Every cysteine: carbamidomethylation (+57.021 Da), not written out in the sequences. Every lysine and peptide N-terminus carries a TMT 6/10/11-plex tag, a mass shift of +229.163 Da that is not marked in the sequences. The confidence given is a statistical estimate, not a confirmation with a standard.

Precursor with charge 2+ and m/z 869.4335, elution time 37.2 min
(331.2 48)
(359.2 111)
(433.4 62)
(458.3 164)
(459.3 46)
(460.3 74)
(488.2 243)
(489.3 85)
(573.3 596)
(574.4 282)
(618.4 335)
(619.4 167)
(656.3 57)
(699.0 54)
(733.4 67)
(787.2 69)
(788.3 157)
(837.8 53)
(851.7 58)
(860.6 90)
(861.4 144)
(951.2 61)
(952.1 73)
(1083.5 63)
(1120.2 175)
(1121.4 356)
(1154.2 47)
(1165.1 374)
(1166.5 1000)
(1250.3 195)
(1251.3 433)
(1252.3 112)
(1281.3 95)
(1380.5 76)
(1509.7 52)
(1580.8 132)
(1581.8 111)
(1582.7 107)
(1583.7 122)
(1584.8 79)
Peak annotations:
* 331.2 = a1
* 359.2 = b1
* 433.4 = y2
* 460.3 = a2
* 488.2 = b2
* 489.3 = b2 isotope
* 618.4 = y4
* 619.4 = y4 isotope
* 656.3 = b4
* 733.4 = y5
* 787.2 = b5
* 860.6 = parent-H2O^2
* 861.4 = parent-NH3^2
Best match: EEPAMSMDANGK
Match probability: 99%
Modifications: only the fixed ones; Elemental formula: C66[13C]8H122N16[15N]2O25S2; Calculated mass: 1736.8479 Da; Matched intensity: 23%; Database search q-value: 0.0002; Species: Homo sapiens

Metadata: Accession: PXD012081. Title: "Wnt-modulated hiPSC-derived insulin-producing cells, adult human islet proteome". Species of origin: Homo sapiens. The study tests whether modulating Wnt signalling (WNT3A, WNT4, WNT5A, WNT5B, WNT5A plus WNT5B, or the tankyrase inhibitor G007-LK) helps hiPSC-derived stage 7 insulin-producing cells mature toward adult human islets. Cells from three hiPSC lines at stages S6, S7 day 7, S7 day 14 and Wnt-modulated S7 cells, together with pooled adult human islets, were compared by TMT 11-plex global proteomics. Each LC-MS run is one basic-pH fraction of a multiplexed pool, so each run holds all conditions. Protein cleavage by trypsin. The spectra come from Orbitrap Fusion, and fragmentation was by CID. Fragment m/z values are accurate only to about 0.5.